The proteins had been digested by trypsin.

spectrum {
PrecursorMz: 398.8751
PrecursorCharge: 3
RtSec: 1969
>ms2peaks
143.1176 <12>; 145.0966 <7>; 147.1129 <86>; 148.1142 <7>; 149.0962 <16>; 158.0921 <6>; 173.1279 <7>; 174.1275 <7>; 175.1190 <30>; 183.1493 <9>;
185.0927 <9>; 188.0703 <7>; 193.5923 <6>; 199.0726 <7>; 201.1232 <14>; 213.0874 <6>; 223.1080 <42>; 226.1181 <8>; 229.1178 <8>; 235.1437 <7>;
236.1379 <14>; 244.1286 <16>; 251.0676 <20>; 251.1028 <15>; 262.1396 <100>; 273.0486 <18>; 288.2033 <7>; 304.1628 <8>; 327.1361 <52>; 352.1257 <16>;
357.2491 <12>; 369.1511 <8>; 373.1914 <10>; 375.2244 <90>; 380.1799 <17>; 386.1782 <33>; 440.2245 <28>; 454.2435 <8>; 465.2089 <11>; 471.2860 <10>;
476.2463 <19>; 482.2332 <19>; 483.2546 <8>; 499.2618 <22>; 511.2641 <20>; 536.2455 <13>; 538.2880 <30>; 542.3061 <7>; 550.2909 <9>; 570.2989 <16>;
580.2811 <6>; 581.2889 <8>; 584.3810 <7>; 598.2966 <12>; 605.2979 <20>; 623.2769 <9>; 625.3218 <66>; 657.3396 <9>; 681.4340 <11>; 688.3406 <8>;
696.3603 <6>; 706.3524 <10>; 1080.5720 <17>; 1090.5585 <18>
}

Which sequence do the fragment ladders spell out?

Since the precursor at m/z 398.8751 has charge 3+, its neutral mass is 1193.603 Da.

y-ion ladder, read starting at the C-terminus, from H2O plus a proton (19.018):
y1 147.1129: +128.0951 = K
y2 262.1396: +115.0267 = D
y3 375.2244: +113.0848 = L/I
y4 538.2880: +163.0636 = Y
y5 625.3218: +87.0338 = S
y6 696.3603: +71.0385 = A
y 1080.5720: +384.2117 = an unresolved gap
From the last y ion to the intact peptide (MH+): 114.04 = N

Stepping through the b ions from the N-terminus, beginning from a proton (1.007):
b 386.1782: +385.1709 = an unresolved gap
b 499.2618: +113.0836 = L/I
b 570.2989: +71.0371 = A
b 657.3396: +87.0407 = S

Across the two ladders, b 386.1782 to the complement of y 1080.5720: 271.13 = a gap, perhaps D + R

These steps get as far as N<gap 271.13>LASYLDK, leaving the gaps open. I and L are not distinguished.

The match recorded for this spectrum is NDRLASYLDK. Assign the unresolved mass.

DR accounts for the 271.13 gap (calc. 271.128).
Whole peptide: calculated 1193.604 Da, measured 1193.603.

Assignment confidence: almost certain
Fragment matches: y2 (262.14) | y3 (375.22) | y1 (147.11) | y5 (625.32) | int SY-CO (223.11) | b3 (386.18) | y4 (538.29) | b4 (499.26) | b4-NH3 (482.23) | y9 (1080.57) | b5 (570.30) | y2-H2O (244.13) | int SY (251.10) | int LD-CO (201.12) | b6 (657.34) | y5-H2O++ (304.16) | b3-NH3 (369.15) | int LD (229.12) | y1 isotope (148.11) | a5 (542.31) | b3++ (193.59) | y6 (696.36)